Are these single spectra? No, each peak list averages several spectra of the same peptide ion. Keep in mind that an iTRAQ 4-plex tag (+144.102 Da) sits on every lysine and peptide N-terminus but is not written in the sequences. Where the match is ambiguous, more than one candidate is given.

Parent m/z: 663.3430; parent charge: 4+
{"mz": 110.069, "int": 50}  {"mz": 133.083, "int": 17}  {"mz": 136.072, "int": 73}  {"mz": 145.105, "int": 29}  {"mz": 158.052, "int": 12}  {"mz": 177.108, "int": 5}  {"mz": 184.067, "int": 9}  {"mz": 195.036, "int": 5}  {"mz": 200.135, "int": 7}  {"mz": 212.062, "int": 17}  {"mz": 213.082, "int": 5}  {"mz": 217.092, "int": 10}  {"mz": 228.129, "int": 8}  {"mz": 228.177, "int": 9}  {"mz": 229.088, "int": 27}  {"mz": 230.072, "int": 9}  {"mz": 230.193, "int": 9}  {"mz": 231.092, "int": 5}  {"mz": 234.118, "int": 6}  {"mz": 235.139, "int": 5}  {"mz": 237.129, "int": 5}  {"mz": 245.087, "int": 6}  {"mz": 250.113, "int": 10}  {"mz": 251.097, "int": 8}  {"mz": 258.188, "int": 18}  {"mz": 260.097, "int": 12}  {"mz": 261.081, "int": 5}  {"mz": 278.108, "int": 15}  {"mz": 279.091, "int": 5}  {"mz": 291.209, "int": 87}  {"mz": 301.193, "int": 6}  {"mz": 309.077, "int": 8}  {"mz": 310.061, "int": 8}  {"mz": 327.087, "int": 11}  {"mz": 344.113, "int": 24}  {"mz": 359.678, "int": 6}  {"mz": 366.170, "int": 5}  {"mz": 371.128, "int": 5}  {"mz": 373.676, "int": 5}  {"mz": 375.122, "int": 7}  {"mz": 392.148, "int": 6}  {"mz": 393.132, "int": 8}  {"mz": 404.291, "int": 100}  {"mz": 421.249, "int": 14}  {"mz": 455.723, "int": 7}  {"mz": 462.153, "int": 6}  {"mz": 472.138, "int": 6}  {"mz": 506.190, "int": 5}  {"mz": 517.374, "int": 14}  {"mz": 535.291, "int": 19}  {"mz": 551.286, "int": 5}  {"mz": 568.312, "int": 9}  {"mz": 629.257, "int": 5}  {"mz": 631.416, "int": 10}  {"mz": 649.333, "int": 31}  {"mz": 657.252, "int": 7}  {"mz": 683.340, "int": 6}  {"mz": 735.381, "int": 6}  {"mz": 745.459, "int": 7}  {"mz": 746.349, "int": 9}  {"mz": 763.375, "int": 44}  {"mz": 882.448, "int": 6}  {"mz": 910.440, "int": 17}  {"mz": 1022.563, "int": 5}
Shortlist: {"IYNNNFINNDYVNYNNILK": "99%"}
Mods: only the fixed ones | Formula: C115[13C]6H180N30[15N]2O35 | Calculated mass: 2649.3431 Da | Explained intensity: 68% | Residues the ladder does not order: I7-V12, N13-Y14
Explained peaks: y1 291.209 | y2 404.291 | y3 517.374 | y4 631.416 | y5 745.459 | y7 1022.563 | b1 258.188 | b2 421.249 | b3 535.291 | b4 649.333 | b5 763.375 | b6 910.440 | b5-NH3 746.349 | a1 230.193 | a5 735.381 | a6 882.448 | int IN-CO 200.135 | int IN 228.129 | int NN 229.088 | int ND 230.072 | int YN-CO 250.113 | int DY-CO 251.097 | int YN 278.108 | int DY 279.091 | int NND 344.113 | int YNN 392.148 | int NDY 393.132 | int YNNN 506.190 | imm Y 136.072 | tag ion 145.105

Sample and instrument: Species of origin: Plasmodium falciparum. Spectra were acquired by HCD fragmentation.